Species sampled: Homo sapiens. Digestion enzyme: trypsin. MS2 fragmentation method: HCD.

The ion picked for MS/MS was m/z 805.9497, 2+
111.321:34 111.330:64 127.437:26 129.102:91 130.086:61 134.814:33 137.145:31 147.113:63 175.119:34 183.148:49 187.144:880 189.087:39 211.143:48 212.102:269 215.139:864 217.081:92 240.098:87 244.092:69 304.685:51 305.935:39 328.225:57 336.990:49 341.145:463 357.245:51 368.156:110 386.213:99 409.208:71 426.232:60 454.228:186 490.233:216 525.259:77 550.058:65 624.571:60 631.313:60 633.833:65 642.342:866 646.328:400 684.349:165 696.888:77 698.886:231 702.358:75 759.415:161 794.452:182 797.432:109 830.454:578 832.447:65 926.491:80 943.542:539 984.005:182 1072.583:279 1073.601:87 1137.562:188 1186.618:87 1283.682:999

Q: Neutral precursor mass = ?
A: Neutral mass = 2 × (m/z − 1.00728) = 1609.885 Da.

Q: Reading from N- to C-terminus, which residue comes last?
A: The residue is lysine (K).

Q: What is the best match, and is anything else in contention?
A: TLLPNEIAIRPMDK
Probability: 99%
Also possible: none close

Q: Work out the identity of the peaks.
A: 147.113 (y1), 490.233 (y4), 646.328 (y5), 759.415 (y6), 830.454 (y7), 943.542 (y8), 1072.583 (y9), 1186.618 (y10), 1283.682 (y11), 642.342 (y11^2), 698.886 (y12^2), 215.139 (b2), 328.225 (b3), 129.102 (y1-H2O), 130.086 (y1-NH3), 633.833 (y11-NH3^2), 187.144 (a2), 797.432 (precursor-NH3^2), 183.148 (int. LP-CO), 211.143 (int. LP), 212.102 (int. PN), 244.092 (int. NE), 341.145 (int. PNE), 454.228 (int. LPNE)

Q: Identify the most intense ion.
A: The peak at m/z 1283.682 is the ion y11, which here means the last 11 residues (PNEIAIRPMDK), charge 1+.

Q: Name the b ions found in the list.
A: b2 and b3.